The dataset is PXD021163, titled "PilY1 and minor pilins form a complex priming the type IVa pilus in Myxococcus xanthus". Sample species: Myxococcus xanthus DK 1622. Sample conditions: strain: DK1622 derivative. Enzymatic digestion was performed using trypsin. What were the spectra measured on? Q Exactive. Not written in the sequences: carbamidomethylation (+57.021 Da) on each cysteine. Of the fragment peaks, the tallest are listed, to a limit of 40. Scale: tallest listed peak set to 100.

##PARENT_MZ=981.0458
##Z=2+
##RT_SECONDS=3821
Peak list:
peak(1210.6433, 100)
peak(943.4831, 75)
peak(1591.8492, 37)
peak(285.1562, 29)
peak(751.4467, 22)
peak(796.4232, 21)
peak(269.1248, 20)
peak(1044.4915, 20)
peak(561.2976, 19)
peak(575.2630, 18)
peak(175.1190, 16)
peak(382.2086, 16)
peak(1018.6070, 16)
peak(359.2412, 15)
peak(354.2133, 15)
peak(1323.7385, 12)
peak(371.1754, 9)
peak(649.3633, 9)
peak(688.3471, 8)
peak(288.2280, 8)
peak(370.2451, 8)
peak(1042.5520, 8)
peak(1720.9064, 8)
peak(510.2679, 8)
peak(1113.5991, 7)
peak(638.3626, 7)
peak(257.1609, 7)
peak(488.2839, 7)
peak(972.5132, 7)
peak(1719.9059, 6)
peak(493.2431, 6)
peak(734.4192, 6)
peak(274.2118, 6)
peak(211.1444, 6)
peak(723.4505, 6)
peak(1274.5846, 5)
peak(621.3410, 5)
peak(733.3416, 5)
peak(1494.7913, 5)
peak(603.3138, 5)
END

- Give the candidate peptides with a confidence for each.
    LKGAPGNLPAVPLGDSDALR - almost certain, 99%

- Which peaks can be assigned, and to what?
  175.1190 y1; 359.2412 y3; 561.2976 y5; 733.3416 y7; 943.4831 y9; 1042.5520 y10; 1113.5991 y11; 1210.6433 y12; 1323.7385 y13; 1494.7913 y15; 1591.8492 y16; 796.4232 y16²⁺; 1719.9059 y18; 370.2451 b4; 638.3626 b7; 751.4467 b8; 1018.6070 b11; 621.3410 b7-NH3; 734.4192 b8-NH3; 723.4505 a8; 211.1444 int LP; 257.1609 int KGA; 269.1248 int PGN; 285.1562 int GNL; 354.2133 int KGAP; 382.2086 int PGNL; 1720.9064 y18 13C

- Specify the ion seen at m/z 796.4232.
  Peak at m/z 796.4232, assigned y16²⁺: the last 16 residues (PGNLPAVPLGDSDALR), charge 2+.